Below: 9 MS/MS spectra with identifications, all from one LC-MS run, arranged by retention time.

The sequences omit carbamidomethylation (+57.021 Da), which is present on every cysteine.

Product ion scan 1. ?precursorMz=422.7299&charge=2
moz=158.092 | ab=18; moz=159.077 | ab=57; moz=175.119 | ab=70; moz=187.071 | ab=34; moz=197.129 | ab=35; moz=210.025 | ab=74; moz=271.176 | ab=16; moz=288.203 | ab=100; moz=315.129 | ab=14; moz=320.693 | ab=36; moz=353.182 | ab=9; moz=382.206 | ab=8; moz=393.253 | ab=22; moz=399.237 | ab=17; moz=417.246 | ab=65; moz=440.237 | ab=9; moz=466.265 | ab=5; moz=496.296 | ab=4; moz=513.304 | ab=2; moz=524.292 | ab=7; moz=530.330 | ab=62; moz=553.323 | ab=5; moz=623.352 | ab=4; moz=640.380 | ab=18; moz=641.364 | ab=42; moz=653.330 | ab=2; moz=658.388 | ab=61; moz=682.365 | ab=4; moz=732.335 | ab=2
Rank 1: GEQIELR
Match probability: 0.99
Cleavages seen: 5 of 6
Fragment annotation: y1-NH3 (158.092), a2 (159.077), y1 (175.119), b2 (187.071), y2-NH3 (271.176), y2 (288.203), b3 (315.129), y5-H2O^2 (320.693), y3-H2O (399.237), y3 (417.246), y4-NH3 (513.304), y4 (530.330), y5-H2O (640.380), y5-NH3 (641.364), y5 (658.388)

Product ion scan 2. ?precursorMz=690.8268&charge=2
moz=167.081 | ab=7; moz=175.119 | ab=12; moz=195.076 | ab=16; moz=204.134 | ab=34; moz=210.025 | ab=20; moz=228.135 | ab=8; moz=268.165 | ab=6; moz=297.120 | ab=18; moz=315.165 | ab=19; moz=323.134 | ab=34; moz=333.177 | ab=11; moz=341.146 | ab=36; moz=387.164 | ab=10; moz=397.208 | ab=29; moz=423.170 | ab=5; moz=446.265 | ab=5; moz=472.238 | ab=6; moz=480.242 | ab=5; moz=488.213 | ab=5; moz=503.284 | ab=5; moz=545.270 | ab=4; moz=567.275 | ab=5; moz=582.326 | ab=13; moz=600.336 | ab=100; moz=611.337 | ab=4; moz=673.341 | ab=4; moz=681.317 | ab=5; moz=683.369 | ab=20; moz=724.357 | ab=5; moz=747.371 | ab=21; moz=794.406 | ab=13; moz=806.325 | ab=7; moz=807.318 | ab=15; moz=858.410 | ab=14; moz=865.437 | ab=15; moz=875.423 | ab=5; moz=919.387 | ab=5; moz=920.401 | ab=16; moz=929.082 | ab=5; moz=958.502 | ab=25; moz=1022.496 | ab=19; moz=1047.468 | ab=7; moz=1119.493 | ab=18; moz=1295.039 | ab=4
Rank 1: ETQFQM(ox)PGLEGK
Match probability: 0.99
Cleavages seen: 8 of 11
Fragment annotation: y2 (204.134), int. PGL (268.165), y3-H2O (315.165), y3 (333.177), b3-H2O (341.146), int. PGLE (397.208), int. FQM(ox) (423.170), y4 (446.265), b4-H2O (488.213), y5 (503.284), y10-NH3^2 (567.275), y6-H2O (582.326), y6 (600.336), y7-CH4SO (683.369), y7 (747.371), y8-NH3 (858.410), y8 (875.423), y9-CH4SO (958.502), y9 (1022.496)

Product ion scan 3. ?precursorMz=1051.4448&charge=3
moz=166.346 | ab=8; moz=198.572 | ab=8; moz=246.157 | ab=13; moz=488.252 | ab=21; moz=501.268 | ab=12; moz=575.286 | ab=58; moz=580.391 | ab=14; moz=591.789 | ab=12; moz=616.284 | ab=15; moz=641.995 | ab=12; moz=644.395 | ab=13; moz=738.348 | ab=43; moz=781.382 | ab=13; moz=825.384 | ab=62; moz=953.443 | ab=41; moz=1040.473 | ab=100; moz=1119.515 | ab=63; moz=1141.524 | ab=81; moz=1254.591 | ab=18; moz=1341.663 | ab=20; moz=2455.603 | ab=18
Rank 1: SGKVEDVCGVCGGDGSSCSLTSQSYSGGQAR
Match probability: 0.90
Cleavages seen: 12 of 30
Fragment annotation: y2 (246.157), y5 (488.252), b5 (501.268), y6 (575.286), b6 (616.284), y7 (738.348), y8 (825.384), y9 (953.443), y10 (1040.473), y11 (1141.524), y12 (1254.591), y13 (1341.663)

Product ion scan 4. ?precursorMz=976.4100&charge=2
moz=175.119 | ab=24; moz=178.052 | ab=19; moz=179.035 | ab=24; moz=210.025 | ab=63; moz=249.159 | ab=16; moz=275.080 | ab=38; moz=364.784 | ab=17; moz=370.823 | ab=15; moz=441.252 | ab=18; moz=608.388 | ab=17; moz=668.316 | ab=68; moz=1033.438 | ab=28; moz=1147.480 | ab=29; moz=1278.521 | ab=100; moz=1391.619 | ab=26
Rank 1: NCGQTLMNSYDGCLYR
Match probability: 0.90
Cleavages seen: 6 of 15
Fragment annotation: y1 (175.119), b2 (275.080), y5 (668.316), y8 (1033.438), y9 (1147.480), y10 (1278.521)

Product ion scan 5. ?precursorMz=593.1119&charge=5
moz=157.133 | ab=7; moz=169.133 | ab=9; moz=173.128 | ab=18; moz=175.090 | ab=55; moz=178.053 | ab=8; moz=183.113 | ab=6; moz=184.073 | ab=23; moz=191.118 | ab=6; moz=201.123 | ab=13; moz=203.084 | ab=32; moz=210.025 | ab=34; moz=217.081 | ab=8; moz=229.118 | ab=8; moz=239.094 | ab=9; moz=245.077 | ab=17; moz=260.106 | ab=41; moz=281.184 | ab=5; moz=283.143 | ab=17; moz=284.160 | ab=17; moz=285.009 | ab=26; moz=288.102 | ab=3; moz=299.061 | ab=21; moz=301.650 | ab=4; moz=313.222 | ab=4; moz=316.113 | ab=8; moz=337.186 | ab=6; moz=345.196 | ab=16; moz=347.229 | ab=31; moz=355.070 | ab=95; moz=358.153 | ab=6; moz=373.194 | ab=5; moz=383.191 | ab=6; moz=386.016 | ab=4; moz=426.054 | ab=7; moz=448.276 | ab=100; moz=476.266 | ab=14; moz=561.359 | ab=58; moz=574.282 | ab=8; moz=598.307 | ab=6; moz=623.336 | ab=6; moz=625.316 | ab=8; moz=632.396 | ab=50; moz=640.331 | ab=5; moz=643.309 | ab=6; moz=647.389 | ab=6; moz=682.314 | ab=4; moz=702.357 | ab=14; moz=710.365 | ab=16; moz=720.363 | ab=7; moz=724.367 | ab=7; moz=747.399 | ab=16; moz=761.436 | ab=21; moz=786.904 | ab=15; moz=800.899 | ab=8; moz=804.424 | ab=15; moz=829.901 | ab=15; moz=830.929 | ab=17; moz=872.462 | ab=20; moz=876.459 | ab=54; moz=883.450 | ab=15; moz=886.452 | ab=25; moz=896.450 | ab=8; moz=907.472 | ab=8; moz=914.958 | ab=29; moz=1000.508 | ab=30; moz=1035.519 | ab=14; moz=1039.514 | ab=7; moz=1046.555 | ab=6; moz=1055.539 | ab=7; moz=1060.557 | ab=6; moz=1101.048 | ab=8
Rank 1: MAGLGLYGHYVRPHVGTYLDEAITSIK
Match probability: 0.90
Cleavages seen: 9 of 26
Fragment annotation: a2 (175.090), b2 (203.084), b3 (260.106), y5^2 (281.184), int. DEA (316.113), a4 (345.196), y3 (347.229), int. YGH (358.153), b4 (373.194), y4 (448.276), y5 (561.359), y6 (632.396), y7 (761.436), y8 (876.459), b17-H2O^2 (896.450), b20^2 (1101.048)

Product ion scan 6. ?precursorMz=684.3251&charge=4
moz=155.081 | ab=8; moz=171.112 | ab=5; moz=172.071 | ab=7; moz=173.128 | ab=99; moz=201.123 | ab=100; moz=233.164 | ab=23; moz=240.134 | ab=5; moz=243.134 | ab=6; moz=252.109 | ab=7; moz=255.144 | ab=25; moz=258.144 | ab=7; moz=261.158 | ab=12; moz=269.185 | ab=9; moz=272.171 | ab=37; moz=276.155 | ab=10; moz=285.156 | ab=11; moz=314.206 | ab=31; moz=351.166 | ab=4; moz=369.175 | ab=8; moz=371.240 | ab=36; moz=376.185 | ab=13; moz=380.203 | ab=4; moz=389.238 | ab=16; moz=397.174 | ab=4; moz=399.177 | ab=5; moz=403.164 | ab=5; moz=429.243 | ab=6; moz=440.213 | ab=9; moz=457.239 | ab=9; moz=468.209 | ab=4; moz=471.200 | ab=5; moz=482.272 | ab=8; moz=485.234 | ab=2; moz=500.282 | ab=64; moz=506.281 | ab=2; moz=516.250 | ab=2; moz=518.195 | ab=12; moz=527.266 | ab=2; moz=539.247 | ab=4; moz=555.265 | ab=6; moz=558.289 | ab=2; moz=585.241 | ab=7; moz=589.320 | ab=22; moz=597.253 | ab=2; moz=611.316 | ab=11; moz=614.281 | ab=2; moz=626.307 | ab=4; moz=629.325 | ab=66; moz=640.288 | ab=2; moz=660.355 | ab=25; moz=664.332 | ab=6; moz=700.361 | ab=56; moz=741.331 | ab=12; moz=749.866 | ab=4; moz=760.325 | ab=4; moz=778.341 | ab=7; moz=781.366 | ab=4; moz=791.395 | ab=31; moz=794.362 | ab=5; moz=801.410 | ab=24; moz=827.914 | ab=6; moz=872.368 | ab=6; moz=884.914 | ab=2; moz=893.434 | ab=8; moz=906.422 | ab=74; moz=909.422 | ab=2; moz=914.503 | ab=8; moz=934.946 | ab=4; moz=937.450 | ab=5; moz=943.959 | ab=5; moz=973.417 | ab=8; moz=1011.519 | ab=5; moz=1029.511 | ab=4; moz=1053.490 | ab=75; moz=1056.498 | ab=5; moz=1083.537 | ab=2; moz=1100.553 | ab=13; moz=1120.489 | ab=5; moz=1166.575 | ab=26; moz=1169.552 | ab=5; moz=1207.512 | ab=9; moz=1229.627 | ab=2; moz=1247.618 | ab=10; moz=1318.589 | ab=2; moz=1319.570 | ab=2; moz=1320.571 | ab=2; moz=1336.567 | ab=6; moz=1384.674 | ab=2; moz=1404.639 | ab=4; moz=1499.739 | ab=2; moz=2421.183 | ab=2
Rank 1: AENGLESFTMGVNHFADLTAEEVPR
Match probability: 0.99
Cleavages seen: 17 of 24
Fragment annotation: y2-NH3 (255.144), y2 (272.171), int. NGL (285.156), y3 (371.240), int. NHF (399.177), a5 (457.239), b5-NH3 (468.209), int. HFAD (471.200), y4-H2O (482.272), b5 (485.234), y4 (500.282), b6-NH3 (597.253), y5-H2O (611.316), b6 (614.281), y5 (629.325), y6 (700.361), y13^2 (749.866), y7 (801.410), y15^2 (827.914), y16-NH3^2 (884.914), y16^2 (893.434), y8 (914.503), y17-H2O^2 (934.946), y17^2 (943.959), y9-H2O (1011.519), y9 (1029.511), b20^2 (1053.490), y10-NH3 (1083.537), y10 (1100.553), y11-H2O (1229.627), y11 (1247.618), y12 (1384.674)

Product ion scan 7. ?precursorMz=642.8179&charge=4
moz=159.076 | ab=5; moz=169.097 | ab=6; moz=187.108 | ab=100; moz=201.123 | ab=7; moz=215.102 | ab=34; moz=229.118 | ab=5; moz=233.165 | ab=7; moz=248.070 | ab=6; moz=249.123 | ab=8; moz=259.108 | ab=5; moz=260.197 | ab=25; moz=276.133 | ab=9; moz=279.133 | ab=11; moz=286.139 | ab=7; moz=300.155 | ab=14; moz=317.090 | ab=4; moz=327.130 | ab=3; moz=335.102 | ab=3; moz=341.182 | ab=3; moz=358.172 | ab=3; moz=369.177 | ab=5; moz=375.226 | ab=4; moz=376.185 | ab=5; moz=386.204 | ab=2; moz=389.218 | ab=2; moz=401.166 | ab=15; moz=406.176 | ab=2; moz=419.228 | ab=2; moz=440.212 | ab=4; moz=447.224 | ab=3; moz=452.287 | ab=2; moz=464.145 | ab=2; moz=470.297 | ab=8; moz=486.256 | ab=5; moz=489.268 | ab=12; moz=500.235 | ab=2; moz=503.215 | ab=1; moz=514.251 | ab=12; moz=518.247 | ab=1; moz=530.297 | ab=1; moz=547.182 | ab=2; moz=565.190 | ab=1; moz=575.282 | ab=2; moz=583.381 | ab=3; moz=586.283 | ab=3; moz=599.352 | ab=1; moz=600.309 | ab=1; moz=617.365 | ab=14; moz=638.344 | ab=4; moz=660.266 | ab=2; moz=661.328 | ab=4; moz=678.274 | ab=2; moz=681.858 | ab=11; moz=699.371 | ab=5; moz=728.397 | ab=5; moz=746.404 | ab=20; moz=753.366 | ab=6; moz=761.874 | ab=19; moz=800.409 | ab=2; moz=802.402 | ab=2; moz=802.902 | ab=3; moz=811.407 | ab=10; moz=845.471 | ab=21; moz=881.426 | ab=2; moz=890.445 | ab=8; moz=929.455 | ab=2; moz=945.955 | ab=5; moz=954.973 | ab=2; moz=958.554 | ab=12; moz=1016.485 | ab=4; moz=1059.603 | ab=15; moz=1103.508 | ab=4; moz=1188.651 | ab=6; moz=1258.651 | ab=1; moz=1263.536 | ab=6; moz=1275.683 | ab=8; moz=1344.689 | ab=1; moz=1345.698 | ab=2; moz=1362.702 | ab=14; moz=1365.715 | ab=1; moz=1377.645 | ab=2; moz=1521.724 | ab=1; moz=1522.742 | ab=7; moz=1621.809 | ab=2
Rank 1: DVADLFQSAVCSSETLVEKNDLK
Match probability: 0.99
Cleavages seen: 18 of 22
Fragment annotation: int. SA (159.076), a2 (187.108), int. DL-CO (201.123), b2 (215.102), int. DL (229.118), int. CS (248.070), y2 (260.197), int. FQ (276.133), b3 (286.139), int. ADL (300.155), int. CSS-H2O (317.090), int. CSS (335.102), int. KND (358.172), y3 (375.226), int. DLF (376.185), int. QSAV (386.204), int. LFQ (389.218), b4 (401.166), int. ADLF (447.224), int. CSSE (464.145), int. LVEK (470.297), a5 (486.256), y4 (489.268), b5 (514.251), y5-H2O (599.352), y5 (617.365), y11^2 (638.344), y12^2 (681.858), y6-H2O (728.397), y6 (746.404), y13-NH3^2 (753.366), y13^2 (761.874), y14-H2O^2 (802.402), y14-NH3^2 (802.902), y14^2 (811.407), y7 (845.471), y16^2 (890.445), y17-NH3^2 (945.955), y8 (958.554), y9 (1059.603), y10 (1188.651), y11-NH3 (1258.651), y11 (1275.683), y12-H2O (1344.689), y12 (1362.702), y13 (1522.742), y14 (1621.809)

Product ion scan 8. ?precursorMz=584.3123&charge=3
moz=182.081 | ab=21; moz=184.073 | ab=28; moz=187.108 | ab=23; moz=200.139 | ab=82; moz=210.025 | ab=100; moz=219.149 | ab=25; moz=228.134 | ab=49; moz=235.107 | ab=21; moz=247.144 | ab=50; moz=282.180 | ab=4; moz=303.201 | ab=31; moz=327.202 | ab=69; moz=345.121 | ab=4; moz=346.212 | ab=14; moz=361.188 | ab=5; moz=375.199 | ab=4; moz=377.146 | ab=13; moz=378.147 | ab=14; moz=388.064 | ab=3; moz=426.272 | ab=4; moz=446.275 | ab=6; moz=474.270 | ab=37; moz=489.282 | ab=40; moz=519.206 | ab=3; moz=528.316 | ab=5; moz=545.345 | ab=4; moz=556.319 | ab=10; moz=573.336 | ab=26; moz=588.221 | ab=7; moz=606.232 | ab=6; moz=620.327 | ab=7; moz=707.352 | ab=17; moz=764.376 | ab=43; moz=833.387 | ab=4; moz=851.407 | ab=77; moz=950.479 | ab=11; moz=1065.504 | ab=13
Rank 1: NIVFVIDVSGSMWGVK
Match probability: 0.99
Cleavages seen: 12 of 15
Fragment annotation: int. VS (187.108), a2 (200.139), int. VF-CO (219.149), b2 (228.134), int. VF (247.144), y3 (303.201), b3 (327.202), int. VFV (346.212), a4 (446.275), b4 (474.270), y4 (489.282), a5 (545.345), b5 (573.336), y5 (620.327), y6 (707.352), y7 (764.376), y8 (851.407), y9 (950.479), y10 (1065.504)

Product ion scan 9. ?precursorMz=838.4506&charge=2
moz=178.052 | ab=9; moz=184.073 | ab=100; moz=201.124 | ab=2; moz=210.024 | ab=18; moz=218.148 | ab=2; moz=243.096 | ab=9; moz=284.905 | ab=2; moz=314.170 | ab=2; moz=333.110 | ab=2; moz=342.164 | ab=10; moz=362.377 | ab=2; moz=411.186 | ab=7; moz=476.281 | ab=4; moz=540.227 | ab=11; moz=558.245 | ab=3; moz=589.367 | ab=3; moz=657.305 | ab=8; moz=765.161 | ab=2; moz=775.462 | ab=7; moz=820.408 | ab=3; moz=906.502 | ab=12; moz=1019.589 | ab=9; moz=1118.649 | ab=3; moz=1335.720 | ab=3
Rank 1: (ac)-AEVSEVLMSVLSTIR
Match probability: 0.99
Cleavages seen: 8 of 14
Fragment annotation: b2 (243.096), a3 (314.170), b3 (342.164), b4-H2O (411.186), y4 (476.281), b5-H2O (540.227), y5 (589.367), b6 (657.305), y7 (775.462), y8 (906.502), y9 (1019.589), y10 (1118.649)

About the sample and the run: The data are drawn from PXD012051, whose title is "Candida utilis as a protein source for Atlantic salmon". Source species: Salmo salar. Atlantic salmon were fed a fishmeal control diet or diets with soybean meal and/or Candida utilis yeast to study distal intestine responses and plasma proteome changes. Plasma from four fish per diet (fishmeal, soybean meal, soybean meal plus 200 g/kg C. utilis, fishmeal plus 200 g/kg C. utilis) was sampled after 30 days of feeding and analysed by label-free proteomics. Conditions of this sample: material: blood plasma. Peptides were generated by digestion with trypsin. The mass spectrometer was Q Exactive.